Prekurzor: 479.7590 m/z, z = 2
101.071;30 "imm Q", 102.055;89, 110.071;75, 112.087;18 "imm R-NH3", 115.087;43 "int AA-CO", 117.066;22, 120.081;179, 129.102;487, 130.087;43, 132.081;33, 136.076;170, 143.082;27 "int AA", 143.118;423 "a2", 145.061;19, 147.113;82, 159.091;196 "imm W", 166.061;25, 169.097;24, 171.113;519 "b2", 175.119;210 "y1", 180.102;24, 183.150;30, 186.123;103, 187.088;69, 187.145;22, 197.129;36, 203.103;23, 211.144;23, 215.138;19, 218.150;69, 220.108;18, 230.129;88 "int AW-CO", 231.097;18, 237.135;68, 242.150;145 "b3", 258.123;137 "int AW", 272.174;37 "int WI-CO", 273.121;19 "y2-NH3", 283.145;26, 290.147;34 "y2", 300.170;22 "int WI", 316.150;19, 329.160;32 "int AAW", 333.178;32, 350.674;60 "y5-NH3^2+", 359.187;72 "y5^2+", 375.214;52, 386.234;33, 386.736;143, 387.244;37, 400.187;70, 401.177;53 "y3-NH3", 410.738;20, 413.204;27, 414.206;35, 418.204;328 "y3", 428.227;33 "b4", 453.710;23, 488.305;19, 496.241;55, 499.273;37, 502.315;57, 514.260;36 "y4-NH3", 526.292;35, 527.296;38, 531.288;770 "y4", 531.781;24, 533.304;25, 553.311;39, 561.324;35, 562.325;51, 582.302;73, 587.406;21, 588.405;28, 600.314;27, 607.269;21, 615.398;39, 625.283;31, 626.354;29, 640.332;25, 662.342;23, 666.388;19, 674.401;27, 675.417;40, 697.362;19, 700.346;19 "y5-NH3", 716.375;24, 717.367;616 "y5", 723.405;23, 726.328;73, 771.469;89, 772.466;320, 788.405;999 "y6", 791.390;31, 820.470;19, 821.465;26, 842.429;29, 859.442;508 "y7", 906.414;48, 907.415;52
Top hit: VAAWIQDR
Match confidence: 99%
PTMs: none; Formula: C43H67N13O12; Precursor error: +0.2 ppm; Bonds covered: 7 of 7; Organism: Akkermansia muciniphila; Observed mass: 957.503 Da
Looks chimeric with: GSGRPLEYFDEETREK/4 at m/z 478.98, with b2 145.061, y1 147.113, y4 533.304, y5 662.342, b7 697.362, y6 791.390, y7 906.414

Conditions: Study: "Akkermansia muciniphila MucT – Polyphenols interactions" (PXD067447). The sample was obtained from Akkermansia muciniphila ATCC BAA-835. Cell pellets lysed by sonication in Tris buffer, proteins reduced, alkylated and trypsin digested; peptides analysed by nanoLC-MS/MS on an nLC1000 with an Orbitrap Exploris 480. Digestion: trypsin. The fragmentation method was HCD, and the measurements were made on Orbitrap Exploris 480.